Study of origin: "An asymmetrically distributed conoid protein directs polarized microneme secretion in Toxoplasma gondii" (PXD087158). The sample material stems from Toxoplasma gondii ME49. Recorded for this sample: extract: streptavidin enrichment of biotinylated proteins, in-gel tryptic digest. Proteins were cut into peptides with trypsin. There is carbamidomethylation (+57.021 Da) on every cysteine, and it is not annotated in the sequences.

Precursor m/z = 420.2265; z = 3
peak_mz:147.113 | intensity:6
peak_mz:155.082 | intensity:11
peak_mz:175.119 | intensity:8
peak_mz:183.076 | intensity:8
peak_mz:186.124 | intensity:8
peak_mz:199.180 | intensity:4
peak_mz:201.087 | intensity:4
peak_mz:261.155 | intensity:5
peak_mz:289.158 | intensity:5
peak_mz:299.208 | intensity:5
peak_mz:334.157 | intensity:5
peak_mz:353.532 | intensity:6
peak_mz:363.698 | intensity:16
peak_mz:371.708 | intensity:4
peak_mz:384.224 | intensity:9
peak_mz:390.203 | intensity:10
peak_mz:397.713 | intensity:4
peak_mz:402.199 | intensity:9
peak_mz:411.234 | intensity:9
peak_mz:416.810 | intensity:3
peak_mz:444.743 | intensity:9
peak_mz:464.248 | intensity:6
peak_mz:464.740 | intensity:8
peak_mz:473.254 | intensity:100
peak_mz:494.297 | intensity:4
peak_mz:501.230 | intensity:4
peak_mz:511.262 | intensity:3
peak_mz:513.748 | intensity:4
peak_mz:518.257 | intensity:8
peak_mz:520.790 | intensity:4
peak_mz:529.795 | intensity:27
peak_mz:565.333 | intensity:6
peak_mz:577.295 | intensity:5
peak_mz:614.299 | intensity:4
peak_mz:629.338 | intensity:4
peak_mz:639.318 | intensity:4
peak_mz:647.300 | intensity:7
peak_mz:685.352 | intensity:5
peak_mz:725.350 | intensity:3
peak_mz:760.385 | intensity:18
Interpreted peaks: y8++ at 473.254; y9++ at 529.795; y6 at 760.385; y3 at 390.203; y7++ at 444.743; y4 at 518.257; y8-NH3++ at 464.740; internal-GK at 186.124; b2-H2O at 183.076; y5 at 647.300; y1 at 147.113; y8-H2O++ at 464.248; y9+++ at 353.532; y2 at 261.155; internal-IGK at 299.208; b2 at 201.087; y9-H2O++ at 520.790; y4-NH3 at 501.230
Sequences that fit:
#1 EAIGKLEQENK (prob. 99%)
Modifications: none | Cleavages seen: 9 of 10 | Protein match: G protein gamma domain-containing protein (TGME49_252880, S8FDT0) | Residues: 626-636 | Species: Toxoplasma gondii | Precursor neutral mass: 1257.658 Da | Stretches of unproven order: E1-A2